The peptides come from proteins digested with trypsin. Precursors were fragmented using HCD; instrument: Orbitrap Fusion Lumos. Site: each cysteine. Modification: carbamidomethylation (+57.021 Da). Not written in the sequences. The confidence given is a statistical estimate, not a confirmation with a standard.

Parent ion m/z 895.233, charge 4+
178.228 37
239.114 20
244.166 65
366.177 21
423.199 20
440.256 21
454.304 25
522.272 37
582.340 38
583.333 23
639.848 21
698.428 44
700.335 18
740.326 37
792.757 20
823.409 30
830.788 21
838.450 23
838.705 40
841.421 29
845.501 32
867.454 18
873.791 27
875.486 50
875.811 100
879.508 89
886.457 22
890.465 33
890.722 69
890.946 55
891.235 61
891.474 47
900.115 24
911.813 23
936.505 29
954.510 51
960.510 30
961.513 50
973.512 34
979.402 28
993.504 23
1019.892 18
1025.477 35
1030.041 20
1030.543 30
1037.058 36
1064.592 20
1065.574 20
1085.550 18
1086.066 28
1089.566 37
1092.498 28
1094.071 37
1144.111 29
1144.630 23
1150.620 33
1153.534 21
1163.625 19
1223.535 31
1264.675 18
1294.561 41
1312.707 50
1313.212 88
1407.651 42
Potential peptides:
#1 IDHGVFATLPNLLQLHLQHNNLEDFPFPLPK (confidence 99%)
Share of listed intensity explained: 44%
Bonds covered: 16 of 30
Measured neutral mass: 3576.903 Da
Residues whose order the peaks leave open: I1-H3, F6-T8, P10-L12, H16-N21, P26-F27, P28-L29, P30-K31
Marked peaks:
mz,ion
244.166,y2
366.177,b3
423.199,b4
454.304,y4
522.272,b5
639.848,b12^2
698.428,y6
792.757,b21^3
823.409,b8-H2O
841.421,b8
845.501,y7
875.486,y22^3
890.722,p-H2O^4
911.813,b24^3
936.505,b9-H2O
954.510,b9
960.510,y8
973.512,y16^2
1030.041,y17^2
1030.543,y17^2 M+1
1065.574,b19-H2O^2
1085.550,y18-NH3^2
1089.566,y9
1094.071,y18^2
1150.620,y19^2
1312.707,y22^2
1313.212,y22^2 M+1